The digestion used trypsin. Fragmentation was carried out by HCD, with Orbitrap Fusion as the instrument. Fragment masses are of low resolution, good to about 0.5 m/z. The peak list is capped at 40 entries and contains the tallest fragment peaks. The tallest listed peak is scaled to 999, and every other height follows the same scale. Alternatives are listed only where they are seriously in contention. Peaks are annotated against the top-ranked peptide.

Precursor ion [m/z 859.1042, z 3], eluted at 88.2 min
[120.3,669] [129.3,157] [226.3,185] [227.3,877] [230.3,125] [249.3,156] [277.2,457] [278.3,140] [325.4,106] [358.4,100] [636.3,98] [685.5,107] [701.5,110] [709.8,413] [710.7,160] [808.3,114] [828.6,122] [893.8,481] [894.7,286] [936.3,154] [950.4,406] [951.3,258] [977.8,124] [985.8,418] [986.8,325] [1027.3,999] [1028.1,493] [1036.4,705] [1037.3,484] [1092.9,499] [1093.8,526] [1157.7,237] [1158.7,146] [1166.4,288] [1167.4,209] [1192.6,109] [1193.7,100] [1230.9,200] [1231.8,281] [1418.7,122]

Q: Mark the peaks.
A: 1036.4 (b20++), 120.3 (imm F), 1092.9 (b21++), 893.8 (b17++), 985.8 (b19++), 950.4 (b18++), 1166.4 (b22++), 1157.7 (b10), 1230.9 (b23++), 1158.7 (b10 isotope), 230.3 (b2), 828.6 (b7), 1418.7 (y14), 808.3 (b14++), 358.4 (b3), 636.3 (b11++)

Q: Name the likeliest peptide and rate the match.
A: KTKPMLETEVLDNDGGGLATIFEP
How sure: confident, 99%
Runners-up: none

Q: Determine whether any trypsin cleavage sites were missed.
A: Number missed: 1, directly after K1.

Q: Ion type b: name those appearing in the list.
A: b2, b3, b7, b10, b11, b14, b17, b18, b19, b20, b21, b22 and b23.